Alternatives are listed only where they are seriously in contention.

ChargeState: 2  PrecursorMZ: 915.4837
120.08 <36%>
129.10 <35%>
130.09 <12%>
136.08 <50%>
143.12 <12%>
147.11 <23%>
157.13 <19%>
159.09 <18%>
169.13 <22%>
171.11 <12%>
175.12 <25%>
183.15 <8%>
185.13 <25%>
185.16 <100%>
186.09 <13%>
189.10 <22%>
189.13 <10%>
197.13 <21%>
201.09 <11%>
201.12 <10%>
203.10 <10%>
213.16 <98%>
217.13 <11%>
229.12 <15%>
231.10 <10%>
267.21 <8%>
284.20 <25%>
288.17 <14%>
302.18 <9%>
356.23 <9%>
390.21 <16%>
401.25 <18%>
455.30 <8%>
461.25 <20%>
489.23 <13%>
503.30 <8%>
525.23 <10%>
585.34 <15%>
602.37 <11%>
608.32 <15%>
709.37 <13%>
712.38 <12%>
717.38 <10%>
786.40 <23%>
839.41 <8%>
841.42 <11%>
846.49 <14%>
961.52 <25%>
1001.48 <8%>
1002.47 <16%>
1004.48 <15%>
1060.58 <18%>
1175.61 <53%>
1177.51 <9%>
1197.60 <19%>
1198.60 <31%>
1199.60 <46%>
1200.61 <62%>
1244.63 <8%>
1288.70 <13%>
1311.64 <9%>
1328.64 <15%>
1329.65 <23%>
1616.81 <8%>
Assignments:
175.12	y1
503.30	y4
602.37	y5
846.49	y7
961.52	y8
1060.58	y9
1175.61	y10
1288.70	y11
185.13	b2
585.34	y5-NH3
525.23	b5-NH3
157.13	a2
Interpretation: LAENNIDVDMIVQSIR (very likely)
Chemical formula: C77H132N22O27S | Calculated mass: 1828.9353 Da | Bonds covered: 9 of 15 | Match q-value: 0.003 | Order not fixed by the main ion series: L1-A2, E3-N5, M10-I11, Q13-I15

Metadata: Digested with trypsin. The spectra come from Q Exactive HF, and fragmentation was by HCD.